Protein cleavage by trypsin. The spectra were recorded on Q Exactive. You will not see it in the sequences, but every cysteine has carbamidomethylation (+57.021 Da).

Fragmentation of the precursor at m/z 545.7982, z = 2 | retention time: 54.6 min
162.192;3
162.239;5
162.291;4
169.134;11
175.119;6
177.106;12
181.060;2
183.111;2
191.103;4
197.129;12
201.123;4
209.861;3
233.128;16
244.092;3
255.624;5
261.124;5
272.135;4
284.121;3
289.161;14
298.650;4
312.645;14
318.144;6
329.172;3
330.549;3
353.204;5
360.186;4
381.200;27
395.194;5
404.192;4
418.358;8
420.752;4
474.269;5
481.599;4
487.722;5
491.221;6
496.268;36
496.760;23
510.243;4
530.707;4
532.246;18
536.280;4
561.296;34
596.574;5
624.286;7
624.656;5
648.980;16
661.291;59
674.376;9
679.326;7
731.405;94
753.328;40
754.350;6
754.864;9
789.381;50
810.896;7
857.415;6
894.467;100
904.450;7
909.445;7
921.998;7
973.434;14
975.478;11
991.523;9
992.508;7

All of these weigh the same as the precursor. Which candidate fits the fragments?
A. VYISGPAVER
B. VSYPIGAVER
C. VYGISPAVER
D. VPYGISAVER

The answer is VPYGISAVER, option D. Matched b and y ions by option: 4 for A, 4 for B, 4 for C and 10 for D.

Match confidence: 0.99
Assignments: 169.134 a2; 175.119 y1; 197.129 b2; 318.144 internal-PYG; 360.186 b3; 474.269 y4; 496.268 y9^2+; 561.296 y5; 674.376 y6; 731.405 y7; 894.467 y8; 991.523 y9